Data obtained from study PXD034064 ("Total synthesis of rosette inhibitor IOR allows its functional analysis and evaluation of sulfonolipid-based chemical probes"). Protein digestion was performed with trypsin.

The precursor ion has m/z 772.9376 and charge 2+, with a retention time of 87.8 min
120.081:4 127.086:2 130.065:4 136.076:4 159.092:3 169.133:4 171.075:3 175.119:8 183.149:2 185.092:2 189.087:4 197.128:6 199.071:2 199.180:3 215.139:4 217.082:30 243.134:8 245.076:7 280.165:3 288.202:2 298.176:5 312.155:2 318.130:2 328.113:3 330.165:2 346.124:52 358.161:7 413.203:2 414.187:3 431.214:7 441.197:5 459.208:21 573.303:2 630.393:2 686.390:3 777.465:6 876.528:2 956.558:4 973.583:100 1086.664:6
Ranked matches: {"TDELIPVFTQLLR": 0.99}
Chemical formula: C71H117N17O21 | Monoisotopic mass: 1543.8610 Da | Backbone bonds with an ion: 9 of 12 | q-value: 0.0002 | From protein: Phosphatase 2A regulatory subunit A beta isoform (PTSG_00513, F2TWP1) | Protein positions: 285-297
Annotated peaks: y1 at 175.119, y2 at 288.202, y5 at 630.393, y6 at 777.465, y7 at 876.528, y8 at 973.583, y9 at 1086.664, b2 at 217.082, b3 at 346.124, b4 at 459.208, y8-NH3 at 956.558, b2-H2O at 199.071, b3-H2O at 328.113, b4-H2O at 441.197, a2 at 189.087, a3 at 318.130, a4 at 431.214, int. PV-CO at 169.133, int. PV at 197.128, int. EL-CO at 215.139, int. EL at 243.134, int. DE at 245.076, int. DEL at 358.161, int. PVFTQ at 573.303, int. PVFTQL at 686.390, immonium F at 120.081